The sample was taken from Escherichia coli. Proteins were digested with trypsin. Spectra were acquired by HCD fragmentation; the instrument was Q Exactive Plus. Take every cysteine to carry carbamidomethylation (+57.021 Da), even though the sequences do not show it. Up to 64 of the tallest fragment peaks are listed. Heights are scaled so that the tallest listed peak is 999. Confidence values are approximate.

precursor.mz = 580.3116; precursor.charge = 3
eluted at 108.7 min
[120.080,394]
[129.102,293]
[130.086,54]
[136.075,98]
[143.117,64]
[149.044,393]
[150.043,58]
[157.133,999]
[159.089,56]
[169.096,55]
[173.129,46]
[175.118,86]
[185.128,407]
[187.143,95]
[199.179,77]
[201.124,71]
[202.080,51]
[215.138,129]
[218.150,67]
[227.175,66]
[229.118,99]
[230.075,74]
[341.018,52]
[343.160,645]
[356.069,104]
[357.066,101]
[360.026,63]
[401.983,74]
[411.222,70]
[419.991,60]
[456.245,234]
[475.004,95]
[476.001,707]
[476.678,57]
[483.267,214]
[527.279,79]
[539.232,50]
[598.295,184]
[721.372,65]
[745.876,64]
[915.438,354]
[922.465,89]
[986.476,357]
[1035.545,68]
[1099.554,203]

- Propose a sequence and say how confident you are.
  AIINDILAGM(+15.99)LDAGHAK
Assignment confidence: secure

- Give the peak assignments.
  157.133: a2, 343.160: internal-IND, 185.128: b2, 986.476: y10, 915.438: y9, 129.102: y1-H2O, 456.245: internal-IIND, 483.267: y5, 1099.554: y11, 598.295: y6, 527.279: b5, 201.124: y2-NH3, 218.150: y2, 130.086: y1-NH3

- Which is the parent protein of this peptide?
  UDP-N-acetylmuramoyl-L-alanyl-D-glutamate--2,6-diaminopimelate ligase (murE, Q8X9Z2), residues 423 to 439.

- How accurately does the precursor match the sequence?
  Calculated m/z 580.3101 implies an error of +2.7 ppm.

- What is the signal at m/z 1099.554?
  At m/z 1099.554: y11, corresponding to the last 11 residues (LAGMLDAGHAK), charge 1+.

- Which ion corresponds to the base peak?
  m/z: 157.133 | Ion: a2 | Description: the first 2 residues (AI), charge 1+, minus CO